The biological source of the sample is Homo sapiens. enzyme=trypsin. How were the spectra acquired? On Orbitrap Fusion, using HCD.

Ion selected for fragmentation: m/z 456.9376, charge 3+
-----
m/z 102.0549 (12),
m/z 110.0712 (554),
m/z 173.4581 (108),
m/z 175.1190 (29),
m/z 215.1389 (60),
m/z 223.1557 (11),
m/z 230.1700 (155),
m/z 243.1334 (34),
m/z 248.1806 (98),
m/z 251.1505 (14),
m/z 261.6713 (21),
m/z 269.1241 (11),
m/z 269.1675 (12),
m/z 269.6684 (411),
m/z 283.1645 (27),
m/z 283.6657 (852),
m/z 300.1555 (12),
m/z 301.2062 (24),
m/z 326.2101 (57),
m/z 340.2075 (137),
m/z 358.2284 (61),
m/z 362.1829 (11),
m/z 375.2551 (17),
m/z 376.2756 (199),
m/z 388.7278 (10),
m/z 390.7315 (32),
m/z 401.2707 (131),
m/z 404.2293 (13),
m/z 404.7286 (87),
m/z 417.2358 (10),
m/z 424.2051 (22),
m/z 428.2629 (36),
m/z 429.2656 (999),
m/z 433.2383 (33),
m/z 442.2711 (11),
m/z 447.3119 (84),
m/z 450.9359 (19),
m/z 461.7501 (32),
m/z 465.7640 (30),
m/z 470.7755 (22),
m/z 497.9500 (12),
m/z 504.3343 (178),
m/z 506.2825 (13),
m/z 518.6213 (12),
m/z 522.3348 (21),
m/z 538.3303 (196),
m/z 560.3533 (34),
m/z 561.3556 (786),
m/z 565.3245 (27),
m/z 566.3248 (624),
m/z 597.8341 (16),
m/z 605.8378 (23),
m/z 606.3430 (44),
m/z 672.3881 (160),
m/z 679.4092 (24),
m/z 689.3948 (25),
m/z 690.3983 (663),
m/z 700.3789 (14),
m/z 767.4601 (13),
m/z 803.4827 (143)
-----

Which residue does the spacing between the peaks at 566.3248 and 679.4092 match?
Gap 113.0844: leucine or isoleucine (L/I), residue mass 113.0841.

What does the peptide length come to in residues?
10 residues long.

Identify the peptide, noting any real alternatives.
[TMT6plex]-AGAHLQ[Deamidated]GGAK[TMT6plex], 99%

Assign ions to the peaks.
429.27 is b3+; 283.67 is b4++; 561.36 is y4+; 690.40 is y5+; 566.32 is b4+; 110.07 is Imm-H; 376.28 is y1+; 538.33 is a4+; 504.33 is y3+; 230.17 is whole tag; 803.48 is y6+; 340.21 is b5++; 401.27 is a3+; 404.73 is b6++; 447.31 is y2+; 358.23 is b2+; 215.14 is internal LQ[Deamidated]-CO; 243.13 is internal LQ[Deamidated]; 433.24 is b7++; 461.75 is b8++; 679.41 is b5+; 301.21 is b1+; 470.78 is y7++; 450.94 is parent-H2O+++; 251.15 is internal HL; 300.16 is internal LQ[Deamidated]G; 223.16 is internal HL-CO

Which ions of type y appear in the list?
y1, y2, y3, y4, y5, y6 and y7.